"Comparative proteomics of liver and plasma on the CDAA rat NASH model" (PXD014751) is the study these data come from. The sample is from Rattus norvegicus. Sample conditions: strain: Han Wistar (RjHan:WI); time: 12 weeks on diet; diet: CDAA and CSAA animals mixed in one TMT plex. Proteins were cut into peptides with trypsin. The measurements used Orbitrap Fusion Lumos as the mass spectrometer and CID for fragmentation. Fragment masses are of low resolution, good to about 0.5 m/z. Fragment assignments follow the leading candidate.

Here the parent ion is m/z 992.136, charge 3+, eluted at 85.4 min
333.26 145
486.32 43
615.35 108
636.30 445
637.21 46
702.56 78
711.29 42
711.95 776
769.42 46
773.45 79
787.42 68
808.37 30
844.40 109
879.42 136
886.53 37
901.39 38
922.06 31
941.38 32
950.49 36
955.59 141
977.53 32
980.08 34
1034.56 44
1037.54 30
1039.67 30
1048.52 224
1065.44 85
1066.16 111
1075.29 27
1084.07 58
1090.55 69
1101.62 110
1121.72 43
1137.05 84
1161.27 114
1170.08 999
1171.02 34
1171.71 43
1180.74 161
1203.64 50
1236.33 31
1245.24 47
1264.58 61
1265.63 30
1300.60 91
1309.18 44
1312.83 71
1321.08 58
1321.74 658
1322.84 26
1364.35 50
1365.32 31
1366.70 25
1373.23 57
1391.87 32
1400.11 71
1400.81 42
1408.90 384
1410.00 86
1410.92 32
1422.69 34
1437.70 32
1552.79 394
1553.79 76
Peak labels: 1170.08 -> b20 2+, 711.95 -> y12 2+, 1321.74 -> b23 2+, 636.30 -> y6, 1552.79 -> b14, 1048.52 -> b17 2+, 1180.74 -> y23 2+, 333.26 -> y3, 955.59 -> b15 2+, 879.42 -> y9, 1161.27 -> b20-H2O 2+, 1066.16 -> y20 2+, 1101.62 -> y21 2+, 844.40 -> b6, 615.35 -> b3, 1065.44 -> y11, 1137.05 -> y22 2+, 773.45 -> b5, 1553.79 -> b14 isotope, 1084.07 -> b18 2+, 1203.64 -> b11, 1245.24 -> y24 2+, 637.21 -> y6 isotope, 769.42 -> y13 2+, 1309.18 -> y25 2+, 486.32 -> b2, 1400.81 -> b25 2+, 901.39 -> b7, 886.53 -> y15 2+, 950.49 -> y17 2+, 1422.69 -> y12, 1437.70 -> b13, 922.06 -> y16 2+, 1039.67 -> b17-H2O 2+, 808.37 -> y8, 1037.54 -> y19 2+, 1366.70 -> b12
Top candidate: (+229.16)-QQESAAGSSGAYADK(+229.16)GEAGDSTDSAR
Confidence: 99%
Runners-up: none found
Modifications: a TMT 6/10/11-plex tag on the N-terminus and a TMT 6/10/11-plex tag on K15
Formula: C114[13C]8H194N34[15N]2O50
Explained intensity: 77%
Cleavages seen: 19 of 25
Stretches of unproven order: G16-E17, G19-D20, S21-D23, S24-A25